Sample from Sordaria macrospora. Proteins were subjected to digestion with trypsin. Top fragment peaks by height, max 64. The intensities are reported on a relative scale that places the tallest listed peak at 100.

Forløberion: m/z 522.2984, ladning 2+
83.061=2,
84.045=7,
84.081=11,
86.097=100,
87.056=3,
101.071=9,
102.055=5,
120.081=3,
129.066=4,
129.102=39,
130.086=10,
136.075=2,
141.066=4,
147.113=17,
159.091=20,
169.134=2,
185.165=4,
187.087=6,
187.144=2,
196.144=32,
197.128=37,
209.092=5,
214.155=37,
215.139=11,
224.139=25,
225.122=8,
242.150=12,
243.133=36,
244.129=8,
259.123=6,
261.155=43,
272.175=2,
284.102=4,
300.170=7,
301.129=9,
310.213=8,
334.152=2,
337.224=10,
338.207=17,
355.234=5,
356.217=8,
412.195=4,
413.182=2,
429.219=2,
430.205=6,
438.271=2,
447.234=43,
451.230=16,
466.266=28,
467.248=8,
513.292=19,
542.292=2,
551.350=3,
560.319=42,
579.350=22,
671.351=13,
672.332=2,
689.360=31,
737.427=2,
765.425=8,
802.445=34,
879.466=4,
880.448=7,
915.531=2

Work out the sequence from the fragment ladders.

The precursor m/z of 522.2984 at charge 2+ translates to a neutral mass of 1042.582 Da.

Starting from water plus a proton (19.018), the y series reads from the C-terminus:
y1 147.113: +128.095 = K
y2 261.155: +114.042 = N
y3 447.234: +186.079 = W
y4 560.319: +113.085 = L/I
y5 689.360: +129.041 = E
y6 802.445: +113.085 = L/I
y7 915.531: +113.086 = L/I
Step from the final y ion to the whole peptide (MH+): 128.06 = Q

We read the b series from the N-terminus, starting from a proton (1.007):
b2 242.150: +241.143 = possibly L/I + Q
b3 355.234: +113.084 = L/I

With a calculated mass of 1042.581 Da, QLLEIWNK is the matched peptide. The ladders do not distinguish L from I.

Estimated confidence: near certain
Peak identities:
- 84.045: imm E-H2O
- 84.081: imm K-NH3
- 86.097: imm L/I
- 87.056: imm N
- 101.071: a1
- 102.055: imm E
- 129.102: y1-H2O
- 130.086: y1-NH3
- 147.113: y1
- 159.091: imm W
- 214.155: a2
- 215.139: internal LE-CO
- 224.139: b2-H2O
- 225.122: b2-NH3
- 242.150: b2
- 243.133: internal LE
- 244.129: y2-NH3
- 261.155: y2
- 272.175: internal IW-CO
- 300.170: internal IW
- 301.129: internal WN
- 337.224: b3-H2O
- 338.207: b3-NH3
- 355.234: b3
- 356.217: internal LLE
- 430.205: y3-NH3
- 447.234: y3
- 466.266: b4-H2O
- 467.248: b4-NH3
- 513.292: parent-H2O^2
- 542.292: internal LEIW
- 560.319: y4
- 579.350: b5-H2O
- 671.351: y5-H2O
- 672.332: y5-NH3
- 689.360: y5
- 765.425: b6-H2O
- 802.445: y6
- 879.466: b7-H2O
- 880.448: b7-NH3
- 915.531: y7